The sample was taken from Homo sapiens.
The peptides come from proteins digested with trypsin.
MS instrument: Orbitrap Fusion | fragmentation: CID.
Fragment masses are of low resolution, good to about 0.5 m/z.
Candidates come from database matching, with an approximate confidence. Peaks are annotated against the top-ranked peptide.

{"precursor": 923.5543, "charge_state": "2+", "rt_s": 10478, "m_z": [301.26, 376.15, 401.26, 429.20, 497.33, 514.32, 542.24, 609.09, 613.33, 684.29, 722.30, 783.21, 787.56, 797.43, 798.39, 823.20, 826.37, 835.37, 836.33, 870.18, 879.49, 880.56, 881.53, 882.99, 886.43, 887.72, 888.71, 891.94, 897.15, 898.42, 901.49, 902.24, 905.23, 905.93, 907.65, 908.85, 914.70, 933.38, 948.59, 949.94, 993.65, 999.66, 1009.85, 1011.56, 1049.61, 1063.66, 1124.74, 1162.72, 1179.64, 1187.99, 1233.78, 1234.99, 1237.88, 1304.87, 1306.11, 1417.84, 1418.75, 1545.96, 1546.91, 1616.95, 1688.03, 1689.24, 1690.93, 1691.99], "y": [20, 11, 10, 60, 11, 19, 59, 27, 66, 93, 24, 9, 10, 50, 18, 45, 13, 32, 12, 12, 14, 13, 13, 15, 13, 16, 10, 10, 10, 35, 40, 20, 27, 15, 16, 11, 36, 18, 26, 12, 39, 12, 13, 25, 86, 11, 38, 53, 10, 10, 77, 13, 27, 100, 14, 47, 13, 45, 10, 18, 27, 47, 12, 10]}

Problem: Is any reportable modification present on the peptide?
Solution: Yes, the following: a TMT 6/10/11-plex tag on the N-terminus.

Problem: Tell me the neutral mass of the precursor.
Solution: In daltons, 1845.094, from (m/z − 1.00728) × 2.

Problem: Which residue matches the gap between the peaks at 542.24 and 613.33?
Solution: The distance between the peaks is 71.09, which fits the residue mass of alanine (A), 71.04.

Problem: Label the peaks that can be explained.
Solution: 609.09 (y5), 722.30 (y6 +I), 835.37 (y7 +I), 948.59 (y8 +L), 1049.61 (y9 +T), 1162.72 (y10 +I), 1233.78 (y11 +A), 1304.87 (y12 +A), 1417.84 (y13 +L), 1545.96 (y14 +Q), 301.26 (b1 +[TMT6plex]-A), 429.20 (b2 +Q), 542.24 (b3 +L), 613.33 (b4 +A), 684.29 (b5 +A), 797.43 (b6 +I), 898.42 (b7 +T), 1011.56 (b8 +L), 1124.74 (b9 +I), 1237.88 (b10 +I), 993.65 (b8-18), 401.26 (a2), 514.32 (a3), 914.70 (p-18^2), 798.39 (b6 M+1), 836.33 (y7 M+1), 1418.75 (y13 M+1), 1546.91 (y14 M+1)

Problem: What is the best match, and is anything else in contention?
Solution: {"[TMT6plex]-AQLAAITLIIGTFER": 0.99}